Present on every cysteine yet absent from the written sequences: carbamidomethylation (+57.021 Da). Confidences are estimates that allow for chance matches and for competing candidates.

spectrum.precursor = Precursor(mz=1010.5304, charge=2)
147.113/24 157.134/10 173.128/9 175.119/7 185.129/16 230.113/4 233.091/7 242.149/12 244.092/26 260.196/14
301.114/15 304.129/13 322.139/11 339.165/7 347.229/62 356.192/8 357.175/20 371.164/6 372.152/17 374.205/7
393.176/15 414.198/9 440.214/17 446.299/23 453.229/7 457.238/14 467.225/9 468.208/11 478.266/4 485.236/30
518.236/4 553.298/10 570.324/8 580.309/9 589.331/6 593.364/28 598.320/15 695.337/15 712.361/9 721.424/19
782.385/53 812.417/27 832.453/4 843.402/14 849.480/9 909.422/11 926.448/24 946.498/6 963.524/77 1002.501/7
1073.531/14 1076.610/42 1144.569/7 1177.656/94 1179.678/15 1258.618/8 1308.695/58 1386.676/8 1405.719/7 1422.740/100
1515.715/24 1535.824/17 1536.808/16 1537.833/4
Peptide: LAGDQLNMTINQQFVSLK (prob. 99%)
Modified residues: none; Chemical formula: C88H146N24O28S; Theoretical neutral mass: 2019.0459 Da; Error: +0.2 ppm; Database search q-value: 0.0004; Protein: Uncharacterized protein (NEMVEDRAFT_v1g241481, A7RY46); Species: Nematostella vectensis; Precursor neutral mass: 2019.046 Da; Stretches of unproven order: L1-A2
Marked peaks:
| m/z | ion |
|---|---|
| 1422.740 | y12 |
| 1177.656 | y10 |
| 963.524 | y8 |
| 347.229 | y3 |
| 1308.695 | y11 |
| 1076.610 | y9 |
| 485.236 | b5 |
| 593.364 | y5 |
| 244.092 | DQ internal |
| 147.113 | y1 |
| 446.299 | y4 |
| 357.175 | b4 |
| 721.424 | y6 |
| 1535.824 | y13 |
| 372.152 | AGDQ internal |
| 185.129 | b2 |
| 695.337 | b7-17 |
| 301.114 | GDQ internal |
| 598.320 | b6 |
| 260.196 | y2 |
| 457.238 | a5 |
| 843.402 | b8 |
| 242.149 | b3 |
| 468.208 | b5-17 |
| 157.134 | a2 |
| 580.309 | b6-18 |
| 712.361 | b7 |
| 467.225 | b5-18 |
| 414.198 | GDQL internal |
| 849.480 | y7 |
| 356.192 | QLN internal |
| 570.324 | a6 |
| 339.165 | b4-18 |
| 1405.719 | y12-17 |
| 589.331 | y10^2 |
| 946.498 | y8-17 |
| 371.164 | NQQ internal |
| 518.236 | NQQF internal |

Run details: The sample derives from Nematostella vectensis. The digestion used trypsin. MS instrument: Q Exactive. Peaks come from MaxQuant's processed lists, in which most multiply charged fragments are given as 1+.